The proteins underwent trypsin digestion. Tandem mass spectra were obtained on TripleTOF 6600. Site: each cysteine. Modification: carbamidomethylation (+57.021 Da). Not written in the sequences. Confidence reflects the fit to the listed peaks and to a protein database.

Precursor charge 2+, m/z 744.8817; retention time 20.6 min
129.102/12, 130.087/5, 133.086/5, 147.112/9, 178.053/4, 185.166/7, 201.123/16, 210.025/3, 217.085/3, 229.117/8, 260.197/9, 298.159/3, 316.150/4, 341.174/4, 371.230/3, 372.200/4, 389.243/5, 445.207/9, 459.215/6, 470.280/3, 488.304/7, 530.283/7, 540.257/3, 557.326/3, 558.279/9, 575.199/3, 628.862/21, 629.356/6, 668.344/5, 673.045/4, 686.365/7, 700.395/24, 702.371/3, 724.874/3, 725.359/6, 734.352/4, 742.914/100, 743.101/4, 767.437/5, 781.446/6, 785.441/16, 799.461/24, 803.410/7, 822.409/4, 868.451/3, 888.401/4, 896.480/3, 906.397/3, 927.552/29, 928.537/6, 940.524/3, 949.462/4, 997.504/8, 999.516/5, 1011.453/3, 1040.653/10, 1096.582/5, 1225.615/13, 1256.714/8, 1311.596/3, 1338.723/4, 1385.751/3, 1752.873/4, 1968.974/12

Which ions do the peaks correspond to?
y1 +K 147.112, y2 +I 260.197, y3 +E 389.243, y4 +V 488.304, y6 +PD 700.395, y7 +V 799.461, y8 +K 927.552, b2 +VE 229.117, y1-H2O 129.102, y1-NH3 130.087, y3-H2O 371.230, y7-H2O 781.446, a2 201.123

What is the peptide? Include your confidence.
VEGEM[Oxidation]KVPDVEIK (confidence 0.99)

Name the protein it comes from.
Neuroblast differentiation-associated protein AHNAK (AHNAK, Q09666, Homo sapiens), residues 1220 to 1232.

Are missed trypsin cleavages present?
The peptide has 1, after K6.

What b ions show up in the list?
b2.